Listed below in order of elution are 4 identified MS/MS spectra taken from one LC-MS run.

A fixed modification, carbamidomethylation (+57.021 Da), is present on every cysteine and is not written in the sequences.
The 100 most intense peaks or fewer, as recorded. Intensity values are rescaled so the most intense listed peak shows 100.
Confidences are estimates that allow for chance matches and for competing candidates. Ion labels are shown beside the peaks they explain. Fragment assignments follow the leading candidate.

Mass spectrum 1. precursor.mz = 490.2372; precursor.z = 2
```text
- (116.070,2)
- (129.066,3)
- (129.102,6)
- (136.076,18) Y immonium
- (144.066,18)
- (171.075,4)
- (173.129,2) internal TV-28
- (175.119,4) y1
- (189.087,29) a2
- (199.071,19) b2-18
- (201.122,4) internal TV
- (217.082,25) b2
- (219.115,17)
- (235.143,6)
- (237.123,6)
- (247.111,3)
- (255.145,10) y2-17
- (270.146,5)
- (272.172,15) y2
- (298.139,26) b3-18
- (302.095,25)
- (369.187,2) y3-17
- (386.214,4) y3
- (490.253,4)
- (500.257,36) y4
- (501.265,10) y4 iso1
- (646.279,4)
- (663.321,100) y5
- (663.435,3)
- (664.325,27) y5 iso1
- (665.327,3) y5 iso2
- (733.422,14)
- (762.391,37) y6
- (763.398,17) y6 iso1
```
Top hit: DTVYNNPR selected as M+1 (0.99)
Modified residues: none
Elemental formula: C41H63N13O15
Explained intensity: 76%
Order not fixed by the main ion series: D1-T2

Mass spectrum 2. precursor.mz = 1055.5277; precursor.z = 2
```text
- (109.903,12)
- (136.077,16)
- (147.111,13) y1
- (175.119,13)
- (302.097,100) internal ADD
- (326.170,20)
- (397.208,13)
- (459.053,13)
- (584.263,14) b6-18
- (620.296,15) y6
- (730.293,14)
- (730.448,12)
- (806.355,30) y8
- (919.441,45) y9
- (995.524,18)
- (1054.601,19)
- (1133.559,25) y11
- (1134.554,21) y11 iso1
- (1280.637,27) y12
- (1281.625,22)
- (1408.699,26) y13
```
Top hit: ELGTNSVQFTLLADDTDAAK selected as M+1 (0.90)
Modified residues: none
Elemental formula: C90H145N23O35
Explained intensity: 65%
From protein: Peptide ABC transporter substrate-binding protein (BSQ49_11180, A0A3S6QWT5)
Location: 375-394
Order not fixed by the main ion series: E1-V7, T10-L11, A13-D14, D15-A19

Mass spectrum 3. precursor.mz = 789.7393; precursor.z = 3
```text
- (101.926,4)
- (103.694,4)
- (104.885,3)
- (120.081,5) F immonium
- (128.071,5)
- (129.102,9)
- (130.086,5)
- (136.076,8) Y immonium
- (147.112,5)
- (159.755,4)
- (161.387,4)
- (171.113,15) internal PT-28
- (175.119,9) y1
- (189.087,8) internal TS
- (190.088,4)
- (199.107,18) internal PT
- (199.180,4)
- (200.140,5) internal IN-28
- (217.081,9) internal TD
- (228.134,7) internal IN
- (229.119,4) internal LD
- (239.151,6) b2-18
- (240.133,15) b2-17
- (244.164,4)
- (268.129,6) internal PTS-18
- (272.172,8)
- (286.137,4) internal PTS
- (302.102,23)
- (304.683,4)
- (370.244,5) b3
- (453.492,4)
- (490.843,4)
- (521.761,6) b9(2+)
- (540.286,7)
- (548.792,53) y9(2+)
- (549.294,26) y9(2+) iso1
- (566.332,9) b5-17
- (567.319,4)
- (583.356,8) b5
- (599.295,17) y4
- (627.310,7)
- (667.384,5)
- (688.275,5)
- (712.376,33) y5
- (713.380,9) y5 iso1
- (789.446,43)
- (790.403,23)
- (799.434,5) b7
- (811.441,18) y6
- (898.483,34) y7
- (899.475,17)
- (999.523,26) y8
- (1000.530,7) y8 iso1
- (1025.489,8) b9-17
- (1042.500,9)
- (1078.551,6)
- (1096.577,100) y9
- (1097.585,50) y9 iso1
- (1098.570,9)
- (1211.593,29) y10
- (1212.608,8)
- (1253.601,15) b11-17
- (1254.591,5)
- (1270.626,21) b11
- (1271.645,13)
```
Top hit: QKINVTDENLDPTSVLNFYR selected as M+1 (0.99)
Modified residues: none
Elemental formula: C104H164N28O35
Explained intensity: 70%
From protein: Glucohydrolase (BSQ49_09930, A0A3S6QR05)
Location: 451-470
Order not fixed by the main ion series: Q1-I3, N4-V5, T6-D7, E8-N9, N17-Y19

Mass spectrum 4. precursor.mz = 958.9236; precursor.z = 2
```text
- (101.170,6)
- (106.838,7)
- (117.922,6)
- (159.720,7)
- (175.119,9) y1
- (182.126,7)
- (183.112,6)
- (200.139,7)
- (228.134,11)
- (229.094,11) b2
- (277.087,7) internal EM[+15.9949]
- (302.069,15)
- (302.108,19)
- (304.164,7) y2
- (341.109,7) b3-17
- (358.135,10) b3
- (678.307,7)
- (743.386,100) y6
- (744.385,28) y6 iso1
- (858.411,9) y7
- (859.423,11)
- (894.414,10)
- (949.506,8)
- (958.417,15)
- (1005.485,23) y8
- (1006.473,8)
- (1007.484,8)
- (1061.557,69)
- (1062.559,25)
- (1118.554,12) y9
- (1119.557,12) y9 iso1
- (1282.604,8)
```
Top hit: NNEEM[+15.9949]YLFDPWGVER selected as M+2 (0.99)
Modified residues: oxidation on M5
Elemental formula: C85H119N21O28S
Explained intensity: 48%
From protein: Ribonucleoside-diphosphate reductase (BSQ49_02845, A0A3Q8CZF3)
Location: 298-312
Order not fixed by the main ion series: E4-Y6, P10-V13

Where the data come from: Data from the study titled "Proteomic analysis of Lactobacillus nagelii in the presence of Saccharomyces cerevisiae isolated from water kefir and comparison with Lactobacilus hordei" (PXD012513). Label-free proteomics of water kefir lactic acid bacteria (Lactobacillus nagelii and Lactobacillus hordei) grown alone or in co-culture with Saccharomyces cerevisiae, to predict metabolic exchange between bacteria and yeast. Cultures were grown in water kefir medium for 10 h in triplicate; this dataset holds a single-culture L. hordei run. Sample conditions: organism: Liquorilactobacillus hordei; strain: TMW 1.1822; material: whole culture cells; treatment: none (single culture); time: 10 hour; medium: water kefir medium. Protein digestion was performed with trypsin. Run on Q Exactive HF, fragmented with HCD.